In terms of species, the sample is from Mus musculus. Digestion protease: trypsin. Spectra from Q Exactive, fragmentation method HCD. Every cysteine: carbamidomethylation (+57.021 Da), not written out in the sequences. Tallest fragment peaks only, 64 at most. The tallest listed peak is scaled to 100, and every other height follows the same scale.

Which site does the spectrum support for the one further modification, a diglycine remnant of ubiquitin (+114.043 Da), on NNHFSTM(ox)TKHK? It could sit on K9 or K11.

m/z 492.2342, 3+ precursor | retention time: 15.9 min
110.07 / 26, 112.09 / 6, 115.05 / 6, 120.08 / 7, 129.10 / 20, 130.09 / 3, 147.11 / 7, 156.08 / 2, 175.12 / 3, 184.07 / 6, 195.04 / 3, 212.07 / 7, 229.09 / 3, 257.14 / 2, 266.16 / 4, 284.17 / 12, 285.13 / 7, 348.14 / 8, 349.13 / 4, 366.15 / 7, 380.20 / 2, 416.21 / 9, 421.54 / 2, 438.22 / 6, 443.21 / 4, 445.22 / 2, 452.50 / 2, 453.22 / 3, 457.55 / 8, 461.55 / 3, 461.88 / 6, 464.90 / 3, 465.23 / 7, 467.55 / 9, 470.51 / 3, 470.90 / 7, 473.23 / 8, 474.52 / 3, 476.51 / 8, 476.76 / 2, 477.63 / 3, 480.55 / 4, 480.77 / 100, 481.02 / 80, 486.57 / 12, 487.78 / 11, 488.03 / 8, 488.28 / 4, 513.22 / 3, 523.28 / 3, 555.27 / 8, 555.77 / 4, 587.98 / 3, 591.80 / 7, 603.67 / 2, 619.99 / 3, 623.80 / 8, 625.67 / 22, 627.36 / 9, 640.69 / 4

Checked against y1 at 147.11 and y2 at 284.17: K9 fits, no fit for K11. Site = K9; peptide = NNHFSTM(ox)TK(gg)HK.

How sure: 99%
Identified fragments: imm(H) (110.07), y1-H2O (129.10), prec-NH3+++ (486.57), y2 (284.17), y4 (627.36), y9+++ (416.21), y8++ (555.27), b3-H2O (348.14), y9++ (623.80), y7-NH3++ (473.23), y1 (147.11), imm(F) (120.08), b3 (366.15), prec-CH4SO+++ (470.90), y9-CH4SO++ (591.80), b2-NH3 (212.07), y6++ (438.22), y2-H2O (266.16), b3-NH3 (349.13), b2 (229.09), y1-NH3 (130.09), y8-CH4SO++ (523.28), b4 (513.22)